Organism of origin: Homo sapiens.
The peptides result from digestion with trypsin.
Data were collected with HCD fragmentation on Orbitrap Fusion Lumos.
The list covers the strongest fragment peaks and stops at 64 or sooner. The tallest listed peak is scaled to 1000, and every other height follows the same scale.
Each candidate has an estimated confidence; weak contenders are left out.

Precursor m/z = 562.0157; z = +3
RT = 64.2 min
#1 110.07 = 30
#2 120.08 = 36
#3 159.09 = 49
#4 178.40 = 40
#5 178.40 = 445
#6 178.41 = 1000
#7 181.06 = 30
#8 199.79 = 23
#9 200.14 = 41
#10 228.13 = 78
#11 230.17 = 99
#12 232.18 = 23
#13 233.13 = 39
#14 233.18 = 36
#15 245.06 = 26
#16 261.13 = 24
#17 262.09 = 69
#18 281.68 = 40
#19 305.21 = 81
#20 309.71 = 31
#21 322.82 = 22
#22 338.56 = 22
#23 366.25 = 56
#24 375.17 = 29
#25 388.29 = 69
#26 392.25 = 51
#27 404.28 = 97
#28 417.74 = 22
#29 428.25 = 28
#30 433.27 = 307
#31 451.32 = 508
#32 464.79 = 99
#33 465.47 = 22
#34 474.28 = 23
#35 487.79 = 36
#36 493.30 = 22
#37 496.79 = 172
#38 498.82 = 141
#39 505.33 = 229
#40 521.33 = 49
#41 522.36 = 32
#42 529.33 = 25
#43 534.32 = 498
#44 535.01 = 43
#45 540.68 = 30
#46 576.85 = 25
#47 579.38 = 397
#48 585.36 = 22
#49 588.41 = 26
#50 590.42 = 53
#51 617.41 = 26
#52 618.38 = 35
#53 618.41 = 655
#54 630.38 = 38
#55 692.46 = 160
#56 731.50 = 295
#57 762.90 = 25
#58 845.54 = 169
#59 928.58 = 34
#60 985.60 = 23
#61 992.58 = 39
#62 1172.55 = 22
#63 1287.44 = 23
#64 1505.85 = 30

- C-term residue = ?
  The residue is lysine (K).

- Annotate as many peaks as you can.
  451.32 [y(1)] | 579.38 [y(2)] | 692.46 [y(3)] | 392.25 [b(1)] | 505.33 [b(2)] | 618.41 [b(3)] | 731.50 [b(4)] | 845.54 [b(5)] | 992.58 [b(6)] | 281.68 [y(2)-NH3(2+)] | 928.58 [b(6)-CH4SO] | 590.42 [a(3)] | 540.68 [parent-CH4SO(3+)] | 375.17 [int(LNM(ox))] | 305.21 [tag ion]

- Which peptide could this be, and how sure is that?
  (tmtpro)-SLLLNM(ox)LQK(tmtpro)
Assignment confidence: 99%
Other contenders: none in contention

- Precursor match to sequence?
  Calc. m/z 562.0156, error +0.2 ppm.

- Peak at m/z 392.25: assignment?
  The peak at m/z 392.25 is the ion b(1), which here means the first residue (S), charge 1+.

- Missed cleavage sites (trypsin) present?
  No, none.

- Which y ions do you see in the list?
  y1, y2 and y3.